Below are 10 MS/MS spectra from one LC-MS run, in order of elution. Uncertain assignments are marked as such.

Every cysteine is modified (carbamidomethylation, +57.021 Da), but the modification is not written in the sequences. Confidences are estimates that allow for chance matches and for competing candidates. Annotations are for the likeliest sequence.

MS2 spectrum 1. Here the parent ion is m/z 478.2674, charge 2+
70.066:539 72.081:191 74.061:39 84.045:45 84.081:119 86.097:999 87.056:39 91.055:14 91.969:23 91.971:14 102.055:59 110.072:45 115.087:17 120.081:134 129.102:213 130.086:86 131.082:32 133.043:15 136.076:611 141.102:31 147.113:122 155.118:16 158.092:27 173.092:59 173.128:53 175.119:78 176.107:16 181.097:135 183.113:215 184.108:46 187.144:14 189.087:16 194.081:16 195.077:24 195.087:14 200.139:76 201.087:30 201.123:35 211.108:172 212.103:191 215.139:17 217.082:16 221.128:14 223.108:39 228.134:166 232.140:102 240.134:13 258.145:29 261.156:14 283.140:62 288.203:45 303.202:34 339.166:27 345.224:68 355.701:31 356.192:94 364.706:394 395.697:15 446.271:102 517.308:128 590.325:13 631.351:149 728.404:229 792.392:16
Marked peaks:
- immonium P, 70.066
- immonium T, 74.061
- immonium L/I, 86.097
- immonium N, 87.056
- y1-NH3, 158.092
- internal-AT, 173.092
- y1, 175.119
- internal-NP-CO, 184.108
- internal-TL-CO, 187.144
- a2, 200.139
- b2-NH3, 211.108
- internal-NP, 212.103
- internal-TL, 215.139
- b2, 228.134
- y2, 232.140
- internal-PNA, 283.140
- y3, 345.224
- y7-H2O 2+, 355.701
- y7-NH3 2+, 356.192
- y7 2+, 364.706
- y4, 446.271
- y5, 517.308
- y6, 631.351
- y7, 728.404
Candidate: LNPNATLGR [0.90]
Elemental formula: C40H70N14O13; Monoisotopic mass: 954.5247 Da; Matched intensity: 59%

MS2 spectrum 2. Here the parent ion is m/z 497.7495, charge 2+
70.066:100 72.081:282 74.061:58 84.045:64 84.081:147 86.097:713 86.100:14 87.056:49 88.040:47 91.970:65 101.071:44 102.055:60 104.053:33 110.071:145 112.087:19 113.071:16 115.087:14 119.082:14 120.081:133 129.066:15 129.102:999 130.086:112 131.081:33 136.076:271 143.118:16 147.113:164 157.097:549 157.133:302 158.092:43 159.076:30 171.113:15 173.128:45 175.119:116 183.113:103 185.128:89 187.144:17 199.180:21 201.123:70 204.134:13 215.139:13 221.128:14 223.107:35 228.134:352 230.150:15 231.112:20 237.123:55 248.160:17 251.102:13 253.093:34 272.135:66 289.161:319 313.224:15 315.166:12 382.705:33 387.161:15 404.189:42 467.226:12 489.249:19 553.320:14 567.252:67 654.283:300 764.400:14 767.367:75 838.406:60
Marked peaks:
- immonium V, 72.081
- immonium L/I, 86.097
- immonium N, 87.056
- immonium D, 88.040
- immonium R-NH3, 112.087
- a2, 129.102
- immonium Y, 136.076
- internal-VA-CO, 143.118
- b2, 157.097
- internal-AI-CO, 157.133
- y1-NH3, 158.092
- internal-VA, 171.113
- internal-IS-CO, 173.128
- y1, 175.119
- internal-IS-H2O, 183.113
- internal-AI, 185.128
- internal-IS, 201.123
- internal-SY-CO, 223.107
- b3, 228.134
- internal-SY, 251.102
- y2-NH3, 272.135
- y2, 289.161
- y3-NH3, 387.161
- y3, 404.189
- y4, 567.252
- y5, 654.283
- y6, 767.367
- y7, 838.406
Candidate: GVAISYDNR [0.90]
Elemental formula: C42H67N13O15; Monoisotopic mass: 993.4880 Da; Matched intensity: 76%; Protein match: Phosphoglucomutase (KSV97_02600, A0AAW4MSB0)

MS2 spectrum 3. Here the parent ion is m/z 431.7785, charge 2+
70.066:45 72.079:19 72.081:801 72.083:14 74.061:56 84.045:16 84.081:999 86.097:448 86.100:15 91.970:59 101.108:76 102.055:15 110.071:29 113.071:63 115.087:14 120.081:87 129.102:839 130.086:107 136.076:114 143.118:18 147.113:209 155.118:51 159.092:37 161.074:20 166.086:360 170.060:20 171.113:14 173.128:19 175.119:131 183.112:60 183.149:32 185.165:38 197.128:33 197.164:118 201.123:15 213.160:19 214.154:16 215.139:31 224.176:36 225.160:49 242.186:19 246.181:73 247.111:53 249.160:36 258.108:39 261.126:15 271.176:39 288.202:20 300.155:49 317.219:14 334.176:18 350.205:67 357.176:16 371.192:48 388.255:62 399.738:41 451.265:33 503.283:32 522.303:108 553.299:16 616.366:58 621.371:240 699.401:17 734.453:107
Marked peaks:
- immonium V, 72.081
- immonium K-NH3, 84.081
- immonium L/I, 86.097
- a1, 101.108
- immonium Y, 136.076
- y1, 175.119
- b2-H2O, 224.176
- b2-NH3, 225.160
- b2, 242.186
- y2-NH3, 271.176
- y2, 288.202
- internal-VAY, 334.176
- y3, 451.265
- y4, 522.303
- y5, 621.371
- y6, 734.453
Candidate: KLVAYIR [0.98]
Elemental formula: C41H71N11O9; Monoisotopic mass: 861.5436 Da; Matched intensity: 51%

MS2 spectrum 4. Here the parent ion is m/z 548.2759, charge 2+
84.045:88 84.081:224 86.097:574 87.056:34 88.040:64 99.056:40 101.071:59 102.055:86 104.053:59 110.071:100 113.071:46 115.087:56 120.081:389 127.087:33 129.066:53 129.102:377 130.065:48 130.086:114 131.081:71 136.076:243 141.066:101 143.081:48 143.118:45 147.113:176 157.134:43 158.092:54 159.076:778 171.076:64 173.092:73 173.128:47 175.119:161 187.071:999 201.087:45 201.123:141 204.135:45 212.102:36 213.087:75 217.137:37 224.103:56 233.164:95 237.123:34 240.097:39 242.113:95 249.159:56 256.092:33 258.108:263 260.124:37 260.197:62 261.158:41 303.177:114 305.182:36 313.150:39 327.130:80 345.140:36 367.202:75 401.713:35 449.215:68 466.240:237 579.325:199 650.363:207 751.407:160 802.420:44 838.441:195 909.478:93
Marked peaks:
- immonium L/I, 86.097
- a1, 88.040
- internal-GA-CO, 101.071
- internal-AA-CO, 115.087
- internal-GA, 129.066
- immonium Y, 136.076
- internal-AA, 143.081
- y1-NH3, 158.092
- a2, 159.076
- internal-TA, 173.092
- y1, 175.119
- b2, 187.071
- b3-H2O, 240.097
- internal-AST-H2O, 242.113
- b3, 258.108
- internal-AST, 260.124
- y3, 303.177
- b4-H2O, 327.130
- b4, 345.140
- y7-H2O 2+, 367.202
- y4-NH3, 449.215
- y4, 466.240
- y5, 579.325
- y6, 650.363
- y7, 751.407
- y8, 838.441
- y9, 909.478
Candidate: DAASTAIYGAR [0.99]
Elemental formula: C46H74N14O17; Monoisotopic mass: 1094.5356 Da; Matched intensity: 62%

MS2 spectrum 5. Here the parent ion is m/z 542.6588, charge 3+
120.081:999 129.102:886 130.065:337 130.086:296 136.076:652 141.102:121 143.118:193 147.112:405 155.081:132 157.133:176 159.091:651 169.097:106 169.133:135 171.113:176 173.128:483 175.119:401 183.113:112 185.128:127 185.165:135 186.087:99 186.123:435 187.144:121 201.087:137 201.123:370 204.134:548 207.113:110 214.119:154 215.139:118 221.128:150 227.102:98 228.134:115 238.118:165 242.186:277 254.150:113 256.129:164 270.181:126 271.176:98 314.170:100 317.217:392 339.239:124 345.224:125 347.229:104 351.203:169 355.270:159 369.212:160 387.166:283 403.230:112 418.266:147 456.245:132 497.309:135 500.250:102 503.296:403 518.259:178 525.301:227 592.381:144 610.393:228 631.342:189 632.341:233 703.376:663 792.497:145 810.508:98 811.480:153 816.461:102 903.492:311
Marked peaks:
- y1-H2O, 129.102
- y1-NH3, 130.086
- y1, 147.112
- immonium W, 159.091
- b3-H2O 2+, 169.133
- y2-H2O, 186.123
- y2, 204.134
- internal-PGT-H2O, 238.118
- b2, 242.186
- internal-PGT, 256.129
- internal-IAE, 314.170
- y3, 317.217
- internal-KIP, 339.239
- b3, 355.270
- internal-IPGT, 369.212
- internal-AEW, 387.166
- internal-PGTLS, 456.245
- internal-IAEW, 500.250
- y4, 503.296
- b6-H2O, 592.381
- b6, 610.393
- y5, 632.341
- y6, 703.376
- b8-H2O, 792.497
- b8, 810.508
- y7, 816.461
- y8, 903.492
Candidate: LKIPGTLSIAEWLGK [0.99]
Elemental formula: C77H128N18O20; Monoisotopic mass: 1624.9552 Da; Matched intensity: 51%

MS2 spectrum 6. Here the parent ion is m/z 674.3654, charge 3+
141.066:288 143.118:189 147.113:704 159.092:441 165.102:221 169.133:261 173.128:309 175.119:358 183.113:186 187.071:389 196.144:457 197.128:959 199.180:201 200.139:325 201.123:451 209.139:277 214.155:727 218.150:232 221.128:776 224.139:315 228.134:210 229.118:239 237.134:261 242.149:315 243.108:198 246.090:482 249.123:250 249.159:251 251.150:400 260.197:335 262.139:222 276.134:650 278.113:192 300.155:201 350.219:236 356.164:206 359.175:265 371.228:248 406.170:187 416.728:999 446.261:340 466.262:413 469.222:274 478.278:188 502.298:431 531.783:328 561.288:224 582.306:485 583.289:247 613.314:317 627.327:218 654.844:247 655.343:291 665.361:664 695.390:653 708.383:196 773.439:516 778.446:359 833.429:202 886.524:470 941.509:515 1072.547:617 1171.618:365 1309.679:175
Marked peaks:
- y1, 147.113
- a2, 214.155
- b2-H2O, 224.139
- b2, 242.149
- y2, 260.197
- internal-NIM, 359.175
- y3-NH3, 371.228
- internal-YNQ, 406.170
- b7-H2O 2+, 416.728
- b8-H2O 2+, 466.262
- y4, 502.298
- b9-H2O 2+, 531.783
- b10-H2O 2+, 613.314
- y10 2+, 654.844
- y10 2+ M+1, 655.343
- y5, 665.361
- b6-H2O, 695.390
- y6, 778.446
- b7-NH3, 833.429
- y7, 941.509
- y8, 1072.547
- y9, 1171.618
Candidate: QLLNIMHVMYLYNQIK [0.98]
Elemental formula: C93H149N23O23S2; Monoisotopic mass: 2020.0638 Da; Matched intensity: 41%

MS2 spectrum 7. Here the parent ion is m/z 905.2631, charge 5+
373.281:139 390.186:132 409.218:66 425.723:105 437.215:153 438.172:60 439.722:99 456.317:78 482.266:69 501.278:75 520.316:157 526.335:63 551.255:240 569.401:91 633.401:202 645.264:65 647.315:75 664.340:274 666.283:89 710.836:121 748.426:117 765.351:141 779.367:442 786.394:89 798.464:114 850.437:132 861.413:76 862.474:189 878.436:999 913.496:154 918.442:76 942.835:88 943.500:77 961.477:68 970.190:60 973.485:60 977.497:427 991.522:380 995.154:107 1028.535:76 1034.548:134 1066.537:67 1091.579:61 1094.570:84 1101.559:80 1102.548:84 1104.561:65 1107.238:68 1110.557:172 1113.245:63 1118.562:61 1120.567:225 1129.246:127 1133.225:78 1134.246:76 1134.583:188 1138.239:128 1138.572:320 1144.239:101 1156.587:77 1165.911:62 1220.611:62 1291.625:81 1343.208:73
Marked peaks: nothing assigned
Candidate: no reliable match

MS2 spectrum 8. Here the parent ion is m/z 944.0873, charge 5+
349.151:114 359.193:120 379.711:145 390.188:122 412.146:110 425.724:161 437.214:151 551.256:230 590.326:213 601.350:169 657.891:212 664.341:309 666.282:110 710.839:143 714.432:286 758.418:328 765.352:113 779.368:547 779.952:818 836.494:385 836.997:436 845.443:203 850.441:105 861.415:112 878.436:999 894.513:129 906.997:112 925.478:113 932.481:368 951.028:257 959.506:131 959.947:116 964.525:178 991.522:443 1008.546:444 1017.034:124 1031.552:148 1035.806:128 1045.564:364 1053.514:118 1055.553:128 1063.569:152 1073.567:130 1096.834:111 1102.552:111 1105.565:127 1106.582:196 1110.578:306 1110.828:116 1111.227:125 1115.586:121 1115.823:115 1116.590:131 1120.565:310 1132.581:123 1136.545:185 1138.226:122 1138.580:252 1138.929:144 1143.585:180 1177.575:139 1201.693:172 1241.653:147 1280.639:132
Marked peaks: nothing assigned
Candidate: no peptide assigned

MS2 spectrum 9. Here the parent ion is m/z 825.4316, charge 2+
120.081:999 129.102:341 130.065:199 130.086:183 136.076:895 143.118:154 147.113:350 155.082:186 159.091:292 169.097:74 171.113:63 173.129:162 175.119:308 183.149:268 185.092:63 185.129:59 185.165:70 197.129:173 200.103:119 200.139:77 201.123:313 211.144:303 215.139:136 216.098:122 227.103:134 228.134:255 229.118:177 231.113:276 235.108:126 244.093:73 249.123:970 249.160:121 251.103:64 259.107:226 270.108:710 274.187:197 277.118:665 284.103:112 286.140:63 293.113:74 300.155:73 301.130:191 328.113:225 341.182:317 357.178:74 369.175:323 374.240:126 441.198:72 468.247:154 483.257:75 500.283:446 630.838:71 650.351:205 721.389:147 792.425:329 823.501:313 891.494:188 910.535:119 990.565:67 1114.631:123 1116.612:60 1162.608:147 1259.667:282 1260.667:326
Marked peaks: nothing assigned
Candidate: none found

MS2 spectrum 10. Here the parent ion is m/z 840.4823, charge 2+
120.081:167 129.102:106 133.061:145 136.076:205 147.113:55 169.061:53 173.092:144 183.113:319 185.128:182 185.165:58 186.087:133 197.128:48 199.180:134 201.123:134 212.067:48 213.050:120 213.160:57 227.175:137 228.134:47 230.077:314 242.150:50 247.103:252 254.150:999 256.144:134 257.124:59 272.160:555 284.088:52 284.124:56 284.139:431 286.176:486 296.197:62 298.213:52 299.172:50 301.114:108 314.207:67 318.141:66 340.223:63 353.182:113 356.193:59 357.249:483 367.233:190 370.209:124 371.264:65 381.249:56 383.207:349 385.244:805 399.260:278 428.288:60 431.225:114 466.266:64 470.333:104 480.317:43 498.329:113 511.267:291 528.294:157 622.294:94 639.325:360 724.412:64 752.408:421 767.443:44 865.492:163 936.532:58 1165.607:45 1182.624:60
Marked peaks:
- y1, 133.061
- b2-H2O, 183.113
- b2, 201.123
- y2-NH3, 230.077
- y2, 247.103
- b3-H2O, 254.150
- b3, 272.160
- internal-TAL, 286.176
- internal-ALI, 298.213
- internal-LAN, 299.172
- y3-NH3, 301.114
- y3, 318.141
- internal-VQQ, 356.193
- a4, 357.249
- b4-H2O, 367.233
- internal-QQI, 370.209
- internal-PWV, 383.207
- b4, 385.244
- internal-TALI, 399.260
- y4, 431.225
- a5, 470.333
- b5-H2O, 480.317
- b5, 498.329
- internal-PWVQ, 511.267
- internal-PWVQQ, 639.325
- internal-PWVQQI, 752.408
- y10-NH3, 1165.607
- y10, 1182.624
Candidate: VTALIPWVQQILANN [0.95]
Elemental formula: C78H126N20O21; Monoisotopic mass: 1678.9406 Da; Matched intensity: 67%

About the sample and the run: The sample was digested using trypsin. How were the spectra acquired? On Q Exactive, using HCD.